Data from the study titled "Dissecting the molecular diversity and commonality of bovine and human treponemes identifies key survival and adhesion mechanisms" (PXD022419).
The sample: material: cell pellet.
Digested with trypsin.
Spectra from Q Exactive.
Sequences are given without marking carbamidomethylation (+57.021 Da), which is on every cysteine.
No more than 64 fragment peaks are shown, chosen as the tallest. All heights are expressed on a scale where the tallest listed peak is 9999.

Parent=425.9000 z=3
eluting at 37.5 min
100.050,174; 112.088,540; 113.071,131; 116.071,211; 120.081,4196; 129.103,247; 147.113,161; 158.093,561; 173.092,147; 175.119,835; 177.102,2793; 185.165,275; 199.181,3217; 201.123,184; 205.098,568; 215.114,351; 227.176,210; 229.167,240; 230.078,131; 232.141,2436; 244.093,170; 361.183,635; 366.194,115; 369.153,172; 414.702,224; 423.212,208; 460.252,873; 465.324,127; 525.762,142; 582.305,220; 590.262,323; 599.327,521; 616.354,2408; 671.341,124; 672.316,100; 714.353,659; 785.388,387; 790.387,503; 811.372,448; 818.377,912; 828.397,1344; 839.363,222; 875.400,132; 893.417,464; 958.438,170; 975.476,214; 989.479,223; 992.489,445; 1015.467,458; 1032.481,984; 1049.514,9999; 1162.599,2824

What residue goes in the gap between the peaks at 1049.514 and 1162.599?
The match is leucine or isoleucine (L/I): gap 113.085, residue mass 113.084.

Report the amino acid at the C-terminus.
Arginine, i.e. R.

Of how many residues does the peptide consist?
Number of residues: 11.

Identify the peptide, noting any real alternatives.
LIGFNDRVEGR, confident

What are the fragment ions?
- y9, 1049.514
- imm(F), 120.081
- a2, 199.181
- y10, 1162.599
- internal-GF-CO, 177.102
- y2, 232.141
- y5, 616.354
- y7-NH3, 828.397
- y9-NH3, 1032.481
- y4, 460.252
- y1, 175.119
- y6-NH3, 714.353
- y3, 361.183
- internal-GF, 205.098
- y1-NH3, 158.093
- imm(R-NH3), 112.088
- y5-NH3, 599.327
- y8, 992.489
- y2-NH3, 215.114
- y7-NH3^2, 414.702
- b2, 227.176
- y7^2, 423.212
- internal-ND, 230.078
- y6^2, 366.194

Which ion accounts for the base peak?
Ion: y9. m/z: 1049.514. Corresponds to the last 9 residues (GFNDRVEGR), charge 1+.

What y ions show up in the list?
y1, y2, y3, y4, y5, y6, y7, y8, y9 and y10.

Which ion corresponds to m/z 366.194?
The identity of the m/z 366.194 peak is y6^2: the last 6 residues (DRVEGR), charge 2+.

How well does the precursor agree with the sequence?
The deviation from the calculated m/z of 425.8983 is +3.9 ppm.